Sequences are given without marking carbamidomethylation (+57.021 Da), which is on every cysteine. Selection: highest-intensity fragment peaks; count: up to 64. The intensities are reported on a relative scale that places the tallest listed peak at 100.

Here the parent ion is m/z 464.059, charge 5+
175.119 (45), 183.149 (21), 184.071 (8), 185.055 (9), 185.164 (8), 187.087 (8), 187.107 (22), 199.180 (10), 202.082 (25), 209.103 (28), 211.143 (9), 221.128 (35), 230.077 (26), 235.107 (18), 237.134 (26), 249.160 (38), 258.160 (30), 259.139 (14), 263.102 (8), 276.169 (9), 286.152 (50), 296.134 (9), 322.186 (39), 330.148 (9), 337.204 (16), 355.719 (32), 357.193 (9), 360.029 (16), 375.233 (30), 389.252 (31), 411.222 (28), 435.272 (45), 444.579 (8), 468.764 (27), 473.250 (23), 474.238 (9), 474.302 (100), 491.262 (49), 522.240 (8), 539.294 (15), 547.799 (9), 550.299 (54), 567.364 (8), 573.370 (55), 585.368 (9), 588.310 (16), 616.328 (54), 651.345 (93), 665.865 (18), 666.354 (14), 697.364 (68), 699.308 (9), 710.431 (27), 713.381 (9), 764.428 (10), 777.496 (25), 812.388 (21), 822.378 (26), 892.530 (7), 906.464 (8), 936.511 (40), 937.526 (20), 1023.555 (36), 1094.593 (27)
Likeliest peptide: TFKNPLVWVHASPEHVVVTR 99%
Molecular formula: C108H166N30O27
Calculated monoisotopic mass: 2315.2539 Da
Bonds covered: 14 of 19
Source protein: Inter-alpha-trypsin inhibitor heavy chain H4 (ITIH4, Q14624)
Taxon: Homo sapiens
Measured neutral mass: 2315.259 Da
Residues the ladder does not order: T1-N4, V7-W8, P13-E14
Assigned peaks:
m/z 175.119: y1+
m/z 276.169: y2+
m/z 375.233: y3+
m/z 474.302: y4+
m/z 573.370: y5+
m/z 710.431: y6+
m/z 355.719: y6++
m/z 468.764: y8++
m/z 1023.555: y9+
m/z 1094.593: y10+
m/z 547.799: y10++
m/z 616.328: y11++
m/z 411.222: y11+++
m/z 665.865: y12++
m/z 539.294: y14+++
m/z 491.262: b4+
m/z 588.310: b5+
m/z 259.139: y2-NH3+
m/z 473.250: b4-H2O+
m/z 474.238: b4-NH3+
m/z 221.128: a2+
m/z 183.149: internal PL-CO
m/z 209.103: internal HA
m/z 211.143: internal PL
m/z 237.134: internal VH
m/z 258.160: internal VW-CO
m/z 286.152: internal VW
m/z 296.134: internal HAS
m/z 435.272: internal HVVV

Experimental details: Species sampled: Homo sapiens. The sample: material: urine; method: MStern blot, Q Exactive, 75 min gradient, DDA. MS/MS fragmentation: HCD.